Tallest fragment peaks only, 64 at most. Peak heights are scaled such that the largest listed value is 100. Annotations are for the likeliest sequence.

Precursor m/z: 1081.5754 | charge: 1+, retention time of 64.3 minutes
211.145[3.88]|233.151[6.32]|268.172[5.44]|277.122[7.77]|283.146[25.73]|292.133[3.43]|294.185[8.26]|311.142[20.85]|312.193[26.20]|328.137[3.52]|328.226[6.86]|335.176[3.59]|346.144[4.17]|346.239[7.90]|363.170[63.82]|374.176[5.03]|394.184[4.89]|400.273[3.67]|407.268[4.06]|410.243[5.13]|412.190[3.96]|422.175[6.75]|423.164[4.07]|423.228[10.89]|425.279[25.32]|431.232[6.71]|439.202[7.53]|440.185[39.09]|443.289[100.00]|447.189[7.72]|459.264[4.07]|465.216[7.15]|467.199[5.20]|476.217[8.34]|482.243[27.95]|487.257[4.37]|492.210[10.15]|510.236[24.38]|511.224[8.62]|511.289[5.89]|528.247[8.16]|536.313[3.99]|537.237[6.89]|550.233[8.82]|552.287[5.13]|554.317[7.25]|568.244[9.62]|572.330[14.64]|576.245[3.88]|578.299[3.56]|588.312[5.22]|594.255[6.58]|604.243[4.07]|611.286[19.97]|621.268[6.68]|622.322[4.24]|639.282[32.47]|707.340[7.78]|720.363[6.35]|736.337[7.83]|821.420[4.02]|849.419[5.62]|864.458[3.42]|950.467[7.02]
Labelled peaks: 233.151 y2; 346.239 y3; 443.289 y4; 572.330 y5; 363.170 b3; 510.236 b4; 639.282 b5; 736.337 b6; 849.419 b7; 950.467 b8; 328.226 y3-H2O; 425.279 y4-H2O; 554.317 y5-H2O; 864.458 y7-H2O; 621.268 b5-H2O; 335.176 a3; 482.243 a4; 611.286 a5; 821.420 a7; 211.145 int(PL); 277.122 int(FE); 283.146 int(YF-CO); 292.133 int(QY); 294.185 int(PLT-H2O); 311.142 int(YF); 312.193 int(PLT); 374.176 int(FEP); 422.175 int(YFE-H2O); 439.202 int(QYF); 440.185 int(YFE); 487.257 int(FEPL); 537.237 int(YFEP); 568.244 int(QYFE)
Match: AQYFEPLTL (firm)
Monoisotopic mass: 1080.5492 Da; Error: +17.5 ppm; Explained intensity: 75%; Cleavages seen: 6 of 8; Observed mass: 1080.568 Da; Order taken from the database: A1-Y3

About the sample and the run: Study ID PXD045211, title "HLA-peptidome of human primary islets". Sampled organism(s): Homo sapiens. No protease was added before measurement. For these measurements the instrument was timsTOF SCP.